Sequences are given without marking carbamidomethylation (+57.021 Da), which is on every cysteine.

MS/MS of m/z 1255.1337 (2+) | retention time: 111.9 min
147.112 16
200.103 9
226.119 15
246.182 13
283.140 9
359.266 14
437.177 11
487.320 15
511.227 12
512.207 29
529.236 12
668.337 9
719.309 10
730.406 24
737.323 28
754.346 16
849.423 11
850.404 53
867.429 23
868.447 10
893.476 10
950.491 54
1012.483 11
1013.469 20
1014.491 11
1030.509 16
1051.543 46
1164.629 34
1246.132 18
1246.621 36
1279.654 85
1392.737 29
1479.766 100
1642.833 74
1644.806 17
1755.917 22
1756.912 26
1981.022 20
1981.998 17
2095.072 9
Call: QAAGSGGPQLYSIDLTGYNEQLVK (0.50) / QAAGSGGPQLYSIDLTGYNEQIVK (0.50)
I/L variants: identical fragment masses.
Neutral mass: 2508.253 Da
Identified fragments for the first candidate:
147.112	y1 +K
246.182	y2 +V
359.266	y3 +L
487.320	y4 +Q
730.406	y6 +NE
893.476	y7 +Y
950.491	y8 +G
1051.543	y9 +T
1164.629	y10 +L
1279.654	y11 +D
1392.737	y12 +I
1479.766	y13 +S
1642.833	y14 +Y
1755.917	y15 +L
1981.022	y17 +PQ
2095.072	y19 +GG
200.103	b2 +QA
529.236	b7
754.346	b9 +PQ
867.429	b10 +L
1030.509	b11 +Y
511.227	b7-H2O
512.207	b7-NH3
737.323	b9-NH3
849.423	b10-H2O
850.404	b10-NH3
1012.483	b11-H2O
1013.469	b11-NH3
1246.132	precursor-H2O^2
1246.621	precursor-NH3^2
226.119	int(PQ)
283.140	int(GPQ)
1756.912	y15 M+1

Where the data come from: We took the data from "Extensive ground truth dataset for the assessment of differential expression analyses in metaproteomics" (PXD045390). Proteins were proteolysed with trypsin. Spectra were recorded on Orbitrap Exploris 480 using HCD fragmentation.